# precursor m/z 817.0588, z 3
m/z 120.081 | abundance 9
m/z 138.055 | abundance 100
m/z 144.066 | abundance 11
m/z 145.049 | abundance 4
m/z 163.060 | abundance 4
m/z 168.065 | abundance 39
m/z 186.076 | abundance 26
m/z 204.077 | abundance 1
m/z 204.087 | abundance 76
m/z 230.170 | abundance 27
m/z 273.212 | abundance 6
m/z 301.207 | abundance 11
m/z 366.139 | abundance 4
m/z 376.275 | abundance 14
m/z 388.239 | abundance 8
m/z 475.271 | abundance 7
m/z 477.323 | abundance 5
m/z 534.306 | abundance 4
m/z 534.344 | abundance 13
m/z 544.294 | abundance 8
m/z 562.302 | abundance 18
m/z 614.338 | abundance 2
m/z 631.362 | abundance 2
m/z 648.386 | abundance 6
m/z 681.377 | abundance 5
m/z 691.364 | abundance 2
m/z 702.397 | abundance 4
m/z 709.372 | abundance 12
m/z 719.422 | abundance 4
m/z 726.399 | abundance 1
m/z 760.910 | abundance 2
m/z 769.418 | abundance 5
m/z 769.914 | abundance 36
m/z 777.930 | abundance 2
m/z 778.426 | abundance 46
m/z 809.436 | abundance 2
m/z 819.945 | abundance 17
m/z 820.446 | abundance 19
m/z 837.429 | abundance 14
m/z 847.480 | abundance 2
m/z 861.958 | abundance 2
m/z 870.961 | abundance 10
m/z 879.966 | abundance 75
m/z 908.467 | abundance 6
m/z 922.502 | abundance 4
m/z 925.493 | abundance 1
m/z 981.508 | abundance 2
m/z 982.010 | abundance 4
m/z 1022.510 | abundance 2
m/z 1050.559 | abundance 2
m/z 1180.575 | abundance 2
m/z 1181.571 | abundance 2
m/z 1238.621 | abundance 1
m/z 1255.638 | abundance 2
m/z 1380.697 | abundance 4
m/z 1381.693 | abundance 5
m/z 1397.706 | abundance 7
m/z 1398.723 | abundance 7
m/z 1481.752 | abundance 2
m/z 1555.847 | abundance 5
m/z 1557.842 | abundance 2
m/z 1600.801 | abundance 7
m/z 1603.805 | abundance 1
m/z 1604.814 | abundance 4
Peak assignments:
376.275	y1+ +K[+229.1629]
477.323	y2+ +T
534.344	y3+ +G
648.386	y4+ +N
719.422	y5+ +A
847.480	y6+ +Q
1255.638	y10+
301.207	b1+ +[+229.1629]-A
388.239	b2+ +S
475.271	b3+ +S
562.302	b4+ +S
709.372	b5+ +F
837.429	b6+ +Q
908.467	b7+ +A
1022.510	b8+ +N
1180.575	b10+ +GT
631.362	y4-NH3+
702.397	y5-NH3+
1238.621	y10-NH3+
544.294	b4-H2O+
691.364	b5-H2O+
273.212	a1+
534.306	a4+
681.377	a5+
809.436	a6+
138.055	HexNAc fragment
144.066	HexNAc fragment
168.065	HexNAc-2H2O
186.076	HexNAc-H2O
204.087	HexNAc
366.139	HexHexNAc
778.426	Y0++
879.966	Y1++
981.508	Y2++
1555.847	Y0+
120.081	imm. F
230.170	tag ion
982.010	Y2++ isotope
1181.571	b10+ isotope
Candidates, best first: {"[+229.1629]-ASSSFQAN[+892.3172]GTK[+229.1629] isolated at M+1": "90%"}
Formula: C95[13C]8H168N18[15N]2O47
Monoisotopic mass: 2447.1580 Da
Measured neutral mass: 2448.155 Da (M+1 peak)
Order not fixed by the main ion series: none

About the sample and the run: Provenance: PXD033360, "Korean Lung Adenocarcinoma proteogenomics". Taxonomy: Homo sapiens. The sample: material: lung tissue; clinical group: never-smoker lung adenocarcinoma without EGFR or ALK alteration; extract: tryptic peptides, high-pH reversed-phase fraction, global proteome; fraction: 17. Peptides were produced with trypsin as the protease. The mass spectrometer used was Q Exactive, with HCD as the fragmentation method.